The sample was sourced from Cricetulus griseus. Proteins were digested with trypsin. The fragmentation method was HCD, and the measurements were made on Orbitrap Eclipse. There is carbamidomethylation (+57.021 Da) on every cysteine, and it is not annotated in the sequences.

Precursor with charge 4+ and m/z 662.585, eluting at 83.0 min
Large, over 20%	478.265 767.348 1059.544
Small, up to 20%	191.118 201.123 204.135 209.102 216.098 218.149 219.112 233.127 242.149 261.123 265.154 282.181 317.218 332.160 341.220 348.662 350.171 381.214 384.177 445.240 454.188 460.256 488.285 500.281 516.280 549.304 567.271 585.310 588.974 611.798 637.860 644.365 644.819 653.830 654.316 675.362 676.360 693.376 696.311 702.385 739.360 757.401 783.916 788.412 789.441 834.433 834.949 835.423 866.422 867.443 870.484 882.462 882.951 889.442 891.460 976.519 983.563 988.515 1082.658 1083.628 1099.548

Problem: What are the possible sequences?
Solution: HAMNLEAVNTYEGTHDIHALILGK (0.99)

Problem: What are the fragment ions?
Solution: 204.135 [y(2)], 209.102 [b(2)], 317.218 [y(3)], 348.662 [b(6)++], 384.177 [b(7)++], 454.188 [b(4)], 567.271 [b(5)], 637.860 [y(12)++], 693.376 [y(13)-H2O++], 696.311 [b(6)], 702.385 [y(13)++], 767.348 [b(7)], 783.916 [y(14)++], 834.433 [y(15)++], 866.422 [b(8)], 882.462 [y(16)-H2O++], 882.951 [y(16)-NH3++], 891.460 [y(16)++], 976.519 [y(18)++]

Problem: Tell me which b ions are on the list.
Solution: b2, b4, b5, b6, b7 and b8.

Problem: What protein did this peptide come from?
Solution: Glutaryl-CoA dehydrogenase, mitochondrial (A0A8C2M4Z8), residues 400 to 423; number of other genes with the same peptide: 1.